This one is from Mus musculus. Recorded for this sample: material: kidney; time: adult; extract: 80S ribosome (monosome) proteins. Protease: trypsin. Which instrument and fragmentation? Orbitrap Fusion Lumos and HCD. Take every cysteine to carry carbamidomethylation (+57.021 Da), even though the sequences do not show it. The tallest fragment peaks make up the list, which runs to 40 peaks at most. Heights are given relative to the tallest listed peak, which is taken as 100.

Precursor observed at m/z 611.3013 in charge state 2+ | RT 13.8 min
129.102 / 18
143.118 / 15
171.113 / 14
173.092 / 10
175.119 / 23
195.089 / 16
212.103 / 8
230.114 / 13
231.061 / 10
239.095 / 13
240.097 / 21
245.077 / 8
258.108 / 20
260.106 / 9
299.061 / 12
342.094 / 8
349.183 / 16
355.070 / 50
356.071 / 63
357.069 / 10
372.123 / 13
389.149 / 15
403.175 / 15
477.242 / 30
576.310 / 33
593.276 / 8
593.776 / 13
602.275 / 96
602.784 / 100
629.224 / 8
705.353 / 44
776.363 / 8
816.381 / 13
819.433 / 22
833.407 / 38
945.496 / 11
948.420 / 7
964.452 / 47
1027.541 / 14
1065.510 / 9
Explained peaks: 175.12 -> y1 | 819.43 -> y9 | 1065.51 -> y11 | 403.18 -> b3 | 948.42 -> b10
Plausible peptides:
#1 RMDASASAASVR (0.90)
Formula: C47H84N18O18S | Mass error: -4.2 ppm | Bonds covered: 4 of 11 | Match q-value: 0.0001 | Source protein: Aflatoxin B1 aldehyde reductase member 2 (Akr7a2, Q8CG76) | Location: 58-69
Looks chimeric with: QEMQEVQSSR, 2+, precursor 611.28. Ions: 258.11 -> b2 | 349.18 -> y3 | 389.15 -> b3 | 477.24 -> y4 | 576.31 -> y5 | 705.35 -> y6 | 833.41 -> y7 | 964.45 -> y8